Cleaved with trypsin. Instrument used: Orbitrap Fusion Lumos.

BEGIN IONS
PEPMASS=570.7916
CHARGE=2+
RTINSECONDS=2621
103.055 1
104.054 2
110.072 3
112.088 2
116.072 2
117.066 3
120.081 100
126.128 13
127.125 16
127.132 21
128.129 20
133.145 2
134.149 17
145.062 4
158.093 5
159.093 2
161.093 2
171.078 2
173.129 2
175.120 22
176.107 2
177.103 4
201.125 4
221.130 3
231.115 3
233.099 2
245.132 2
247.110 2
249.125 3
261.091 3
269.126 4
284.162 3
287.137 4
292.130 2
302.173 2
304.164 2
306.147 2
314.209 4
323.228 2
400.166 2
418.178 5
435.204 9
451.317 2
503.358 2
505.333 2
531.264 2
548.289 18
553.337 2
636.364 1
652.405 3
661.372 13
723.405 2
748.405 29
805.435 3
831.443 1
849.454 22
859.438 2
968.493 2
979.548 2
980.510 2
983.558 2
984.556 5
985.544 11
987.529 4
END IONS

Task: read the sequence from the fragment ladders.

Neutral precursor mass: 1139.569 Da, from m/z 570.7916 at charge 2+.

y-ion series, C-terminus onward, starting at 19.018 (water plus a proton):
y1 175.120: +156.102 = R
y2 304.164: +129.044 = E
y3 435.204: +131.040 = M
y4 548.289: +113.085 = L/I
y5 661.372: +113.083 = L/I
y6 748.405: +87.033 = S
y7 849.454: +101.049 = T
Last y ion to whole peptide (MH+): 291.12 = a gap that fits Q + Y (order open)

The b ions, taken from the N-terminus, build up from a proton (1.007):
b2 145.062: +144.055 = a gap that fits G + S (order open)
b3 292.130: +147.068 = F

From these steps alone: <144.055>FTSLLMER. I and L are not distinguished.

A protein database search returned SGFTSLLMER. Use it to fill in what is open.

The gap of 144.055 is SG, calculated 144.053.
Calculated mass 1139.564 Da; observed 1139.569 Da.

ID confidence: 99%
What each peak is:
- M immonium, 104.054
- R-NH3 immonium, 112.088
- a2, 117.066
- F immonium, 120.081
- b2, 145.062
- y1-NH3, 158.093
- int(SL-CO), 173.129
- y1, 175.120
- int(SL), 201.125
- int(FT-CO), 221.130
- int(FT-H2O), 231.115
- int(ME-CO), 233.099
- int(LM), 245.132
- int(FT), 249.125
- int(ME), 261.091
- int(TSL-H2O), 284.162
- y2-NH3, 287.137
- b3, 292.130
- int(TSL), 302.173
- y2, 304.164
- int(GFT), 306.147
- int(SLL), 314.209
- y3-NH3, 418.178
- y3, 435.204
- y4-NH3, 531.264
- y4, 548.289
- y5, 661.372
- y6, 748.405
- y7-H2O, 831.443
- y7, 849.454